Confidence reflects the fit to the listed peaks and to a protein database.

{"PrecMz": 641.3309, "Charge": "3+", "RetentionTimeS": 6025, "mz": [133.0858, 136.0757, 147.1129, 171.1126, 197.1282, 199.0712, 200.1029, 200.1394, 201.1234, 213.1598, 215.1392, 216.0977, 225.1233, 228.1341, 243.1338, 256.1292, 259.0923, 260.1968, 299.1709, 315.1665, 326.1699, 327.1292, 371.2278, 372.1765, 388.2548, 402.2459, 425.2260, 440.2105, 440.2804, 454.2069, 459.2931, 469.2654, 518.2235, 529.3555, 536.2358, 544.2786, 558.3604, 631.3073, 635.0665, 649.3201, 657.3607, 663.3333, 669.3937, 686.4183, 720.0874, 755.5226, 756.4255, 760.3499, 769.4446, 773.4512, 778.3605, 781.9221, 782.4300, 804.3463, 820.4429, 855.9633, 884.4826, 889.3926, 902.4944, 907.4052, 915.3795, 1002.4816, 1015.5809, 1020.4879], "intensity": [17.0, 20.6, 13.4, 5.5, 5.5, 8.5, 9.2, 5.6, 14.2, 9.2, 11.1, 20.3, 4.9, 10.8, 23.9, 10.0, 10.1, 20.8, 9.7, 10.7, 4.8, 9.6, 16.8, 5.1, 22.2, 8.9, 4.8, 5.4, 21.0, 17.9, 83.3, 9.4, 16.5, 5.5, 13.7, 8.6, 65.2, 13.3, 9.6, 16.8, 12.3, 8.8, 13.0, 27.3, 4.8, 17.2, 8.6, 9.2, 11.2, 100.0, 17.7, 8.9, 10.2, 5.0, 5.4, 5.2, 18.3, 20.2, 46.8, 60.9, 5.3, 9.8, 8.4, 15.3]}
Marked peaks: 147.11 -> y1, 260.20 -> y2, 388.25 -> y3, 459.29 -> y4, 558.36 -> y5, 686.42 -> y6, 773.45 -> y7, 902.49 -> y8, 1015.58 -> y9, 536.24 -> b4, 649.32 -> b5, 778.36 -> b6, 907.41 -> b7, 454.21 -> b7^2, 1020.49 -> b8, 371.23 -> y3-17, 669.39 -> y6-17, 756.43 -> y7-17, 884.48 -> y8-18, 518.22 -> b4-18, 631.31 -> b5-18, 760.35 -> b6-18, 889.39 -> b7-18, 1002.48 -> b8-18, 171.11 -> int. VA, 200.10 -> int. AQ, 200.14 -> int. QV-28, 215.14 -> int. IE-28, 216.10 -> int. SQ, 225.12 -> int. IE-18, 228.13 -> int. QV, 243.13 -> int. IE, 259.09 -> int. EE, 299.17 -> int. QVA, 315.17 -> int. SQV, 372.18 -> int. IEE, 136.08 -> immonium Y
Likeliest peptide: (ac)-SDKYIEELESQVAQLK
Probability correct: 99%
Modified residues: acetylation on the N-terminus
Chemical formula: C84H136N20O31
Monoisotopic mass: 1920.9680 Da
Bonds covered: 12 of 15

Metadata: The material is from Homo sapiens. Conditions of this sample: strain: A549; material: cells; treatment: TNF-alpha; extract: FLAG-TNF receptor complex pull-down, in-gel digestion; method: SILAC labelling; fraction: 3. Proteins were proteolysed with trypsin. Ion dissociation was performed by HCD.